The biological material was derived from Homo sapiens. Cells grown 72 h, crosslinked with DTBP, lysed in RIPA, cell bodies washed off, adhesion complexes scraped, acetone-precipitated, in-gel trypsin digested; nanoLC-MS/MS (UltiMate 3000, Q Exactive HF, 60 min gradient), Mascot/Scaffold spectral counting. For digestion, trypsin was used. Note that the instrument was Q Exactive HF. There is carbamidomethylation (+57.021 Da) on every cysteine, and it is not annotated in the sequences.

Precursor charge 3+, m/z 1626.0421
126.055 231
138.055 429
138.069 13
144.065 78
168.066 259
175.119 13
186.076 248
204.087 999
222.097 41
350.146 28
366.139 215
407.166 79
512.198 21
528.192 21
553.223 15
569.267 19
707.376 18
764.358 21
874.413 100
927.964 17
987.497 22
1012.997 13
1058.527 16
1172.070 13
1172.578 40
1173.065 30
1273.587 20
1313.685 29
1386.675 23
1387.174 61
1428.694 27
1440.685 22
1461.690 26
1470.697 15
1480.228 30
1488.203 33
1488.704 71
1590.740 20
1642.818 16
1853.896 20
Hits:
* NISDGFDGIPDNVDAALALPAHSYSGR with an N-glycan of about 2102 Da, composition not settled, taking the precursor as the M+2 isotope peak (90%)
Measured neutral mass: 4875.104 Da
Ions assigned: 138.055 -> HexNAc fragment | 144.065 -> HexNAc fragment | 168.066 -> HexNAc-2H2O | 175.119 -> y1+ | 186.076 -> HexNAc-H2O | 204.087 -> HexNAc | 366.139 -> HexHexNAc | 512.198 -> HexHexNAcFuc | 528.192 -> Hex2HexNAc | 569.267 -> y5+ | 874.413 -> y8+ | 987.497 -> y9+ | 1058.527 -> y10+ | 1172.070 -> y23++ | 1313.685 -> y13+ | 1386.675 -> Y0++ | 1387.174 -> Y0++ 13C | 1488.203 -> Y1++ | 1488.704 -> Y1++ 13C | 1853.896 -> y18+